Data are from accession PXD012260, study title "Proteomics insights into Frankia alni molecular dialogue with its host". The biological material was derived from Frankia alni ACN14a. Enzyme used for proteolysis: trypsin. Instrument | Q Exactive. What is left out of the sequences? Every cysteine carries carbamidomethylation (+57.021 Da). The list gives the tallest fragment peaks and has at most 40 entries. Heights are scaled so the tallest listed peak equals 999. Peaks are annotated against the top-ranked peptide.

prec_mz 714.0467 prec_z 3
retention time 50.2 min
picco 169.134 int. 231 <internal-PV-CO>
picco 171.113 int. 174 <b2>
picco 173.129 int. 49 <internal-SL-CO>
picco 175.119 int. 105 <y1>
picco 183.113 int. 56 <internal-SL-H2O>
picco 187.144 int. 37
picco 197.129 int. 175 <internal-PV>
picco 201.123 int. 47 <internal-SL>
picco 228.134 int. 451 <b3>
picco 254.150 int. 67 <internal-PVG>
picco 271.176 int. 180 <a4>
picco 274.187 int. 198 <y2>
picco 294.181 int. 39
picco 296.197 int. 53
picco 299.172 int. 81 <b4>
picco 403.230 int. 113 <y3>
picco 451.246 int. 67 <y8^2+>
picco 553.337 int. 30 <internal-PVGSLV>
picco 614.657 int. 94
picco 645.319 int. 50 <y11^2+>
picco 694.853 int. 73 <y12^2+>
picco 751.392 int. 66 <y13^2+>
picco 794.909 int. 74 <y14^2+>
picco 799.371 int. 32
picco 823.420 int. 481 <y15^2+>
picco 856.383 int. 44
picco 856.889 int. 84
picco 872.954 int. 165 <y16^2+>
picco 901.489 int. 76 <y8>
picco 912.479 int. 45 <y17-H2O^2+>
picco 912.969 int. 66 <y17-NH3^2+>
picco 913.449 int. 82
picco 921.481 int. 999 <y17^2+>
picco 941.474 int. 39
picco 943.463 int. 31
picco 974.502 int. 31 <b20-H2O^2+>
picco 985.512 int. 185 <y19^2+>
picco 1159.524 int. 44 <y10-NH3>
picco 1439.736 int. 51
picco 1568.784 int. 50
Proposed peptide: GLGAPVGSLVICDAGRVDEVR
Confidence: 99%
Monoisotopic mass: 2139.1106 Da | Precursor error: +3.6 ppm | Matched intensity: 87% | Bond coverage: 13 of 20 | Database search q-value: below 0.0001 | Protein's organism: Frankia alni | Observed mass: 2139.118 Da